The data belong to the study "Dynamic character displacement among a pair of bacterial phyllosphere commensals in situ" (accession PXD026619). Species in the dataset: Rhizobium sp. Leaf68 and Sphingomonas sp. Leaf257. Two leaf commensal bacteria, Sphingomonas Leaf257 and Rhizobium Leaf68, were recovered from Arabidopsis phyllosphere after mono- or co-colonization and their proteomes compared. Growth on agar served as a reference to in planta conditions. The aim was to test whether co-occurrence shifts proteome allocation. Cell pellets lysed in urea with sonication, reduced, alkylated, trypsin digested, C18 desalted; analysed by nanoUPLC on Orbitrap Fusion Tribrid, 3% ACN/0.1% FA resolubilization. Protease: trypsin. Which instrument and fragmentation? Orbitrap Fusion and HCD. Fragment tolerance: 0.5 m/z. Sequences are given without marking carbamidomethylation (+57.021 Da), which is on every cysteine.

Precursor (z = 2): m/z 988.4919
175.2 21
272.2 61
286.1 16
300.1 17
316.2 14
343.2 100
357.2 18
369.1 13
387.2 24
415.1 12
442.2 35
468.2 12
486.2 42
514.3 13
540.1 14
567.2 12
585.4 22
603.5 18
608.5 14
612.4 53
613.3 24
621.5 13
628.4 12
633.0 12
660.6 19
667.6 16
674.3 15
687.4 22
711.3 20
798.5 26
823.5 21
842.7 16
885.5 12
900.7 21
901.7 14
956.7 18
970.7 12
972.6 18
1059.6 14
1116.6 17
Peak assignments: 175.2 y1 +R, 272.2 y2 +P, 343.2 y3 +A, 442.2 y4 +V, 612.4 y6 +GL, 798.5 y8 +SV, 885.5 y9 +S, 972.6 y10 +S, 1059.6 y11 +S, 1116.6 y12 +G, 286.1 b3 +VAD, 357.2 b4 +A, 486.2 b5 +E, 585.4 b6 +V, 468.2 b5-H2O, 613.3 y6 iso1
Candidates:
1. VADAEVQM[Oxidation]GSSSSVGLVAPR | 0.99
Elemental formula: C81H138N24O31S | Theoretical neutral mass: 1974.9681 Da | Error: +0.6 ppm | Explained intensity: 56% | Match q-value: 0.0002 | Observed mass: 1974.969 Da | Residues whose order the peaks leave open: V1-D3, Q7-M8, S13-V14, G15-L16